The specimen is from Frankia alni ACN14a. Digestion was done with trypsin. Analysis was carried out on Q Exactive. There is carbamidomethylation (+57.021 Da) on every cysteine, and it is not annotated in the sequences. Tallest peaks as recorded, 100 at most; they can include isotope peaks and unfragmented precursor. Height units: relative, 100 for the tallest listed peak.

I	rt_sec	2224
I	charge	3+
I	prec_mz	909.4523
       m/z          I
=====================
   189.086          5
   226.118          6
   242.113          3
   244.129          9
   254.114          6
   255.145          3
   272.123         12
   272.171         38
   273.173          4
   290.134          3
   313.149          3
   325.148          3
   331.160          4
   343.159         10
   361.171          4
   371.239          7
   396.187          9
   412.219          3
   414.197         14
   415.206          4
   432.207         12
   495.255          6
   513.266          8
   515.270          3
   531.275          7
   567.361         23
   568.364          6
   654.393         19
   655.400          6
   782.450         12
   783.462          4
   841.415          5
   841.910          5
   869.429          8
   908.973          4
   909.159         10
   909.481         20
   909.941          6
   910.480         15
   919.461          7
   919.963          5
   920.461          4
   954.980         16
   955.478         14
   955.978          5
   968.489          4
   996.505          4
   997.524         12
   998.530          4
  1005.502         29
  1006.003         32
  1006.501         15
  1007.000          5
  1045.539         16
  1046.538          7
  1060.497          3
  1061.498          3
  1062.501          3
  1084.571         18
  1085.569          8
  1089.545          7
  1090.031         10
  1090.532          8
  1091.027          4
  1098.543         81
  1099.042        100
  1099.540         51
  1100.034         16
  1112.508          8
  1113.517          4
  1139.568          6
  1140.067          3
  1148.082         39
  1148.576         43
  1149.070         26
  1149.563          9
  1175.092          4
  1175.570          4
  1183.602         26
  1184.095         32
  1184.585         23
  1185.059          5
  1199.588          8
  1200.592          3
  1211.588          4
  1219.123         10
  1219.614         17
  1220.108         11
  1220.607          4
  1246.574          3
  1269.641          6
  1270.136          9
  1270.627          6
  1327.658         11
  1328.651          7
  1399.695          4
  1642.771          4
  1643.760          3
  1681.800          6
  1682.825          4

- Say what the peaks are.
  189.086 b2; 226.118 int TAA-H2O; 244.129 int TAA; 255.145 y2-NH3; 272.123 b3-H2O; 272.171 y2; 273.173 y2 isotope; 290.134 b3; 313.149 int QSP; 331.160 int STAA; 343.159 b4-H2O; 361.171 b4; 371.239 y3; 412.219 int QSPV; 414.197 b5-H2O; 432.207 b5; 513.266 b6-H2O; 515.270 int WTAR; 531.275 b6; 567.361 y5; 568.364 y5 isotope; 654.393 y6; 655.400 y6 isotope; 782.450 y7; 841.415 y16++; 841.910 y16++ isotope; 919.461 y17++; 919.963 y17++ isotope; 920.461 y17++ 2nd isotope; 954.980 y18++; 955.478 y18++ isotope; 955.978 y18++ 2nd isotope; 996.505 y19-H2O++; 1005.502 y19++; 1006.003 y19++ isotope; 1006.501 y19++ 2nd isotope; 1007.000 y19++ 3rd isotope; 1045.539 b10; 1046.538 b10 isotope; 1084.571 y10; 1085.569 y10 isotope; 1089.545 y20-H2O++; 1090.031 y20-NH3++; 1090.532 y20-NH3++ isotope; 1091.027 y20-NH3++ 2nd isotope; 1098.543 y20++; 1099.042 y20++ isotope; 1099.540 y20++ 2nd isotope; 1100.034 y20++ 3rd isotope; 1139.568 y21-NH3++; 1140.067 y21-NH3++ isotope; 1148.082 y21++; 1148.576 y21++ isotope; 1149.070 y21++ 2nd isotope; 1149.563 y21++ 3rd isotope; 1175.092 y22-NH3++; 1183.602 y22++; 1184.095 y22++ isotope; 1199.588 y11; 1200.592 y11 isotope; 1219.123 y23++; 1269.641 y24++; 1270.136 y24++ isotope; 1327.658 y12; 1328.651 y12 isotope; 1399.695 b14; 1642.771 b16; 1643.760 b16 isotope; 1681.800 y16

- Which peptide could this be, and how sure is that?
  {"TSTAAVWTARPAADQDSSQQSPVVPR": "99%"}

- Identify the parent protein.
  Glutamate racemase (murI, Q0RQL3), residues 281 to 306.

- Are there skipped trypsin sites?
  No, none.

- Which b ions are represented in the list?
  b2, b3, b4, b5, b6, b10, b14 and b16.

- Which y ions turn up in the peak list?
  y2, y3, y5, y6, y7, y10, y11, y12, y16, y17, y18, y19, y20, y21, y22, y23 and y24.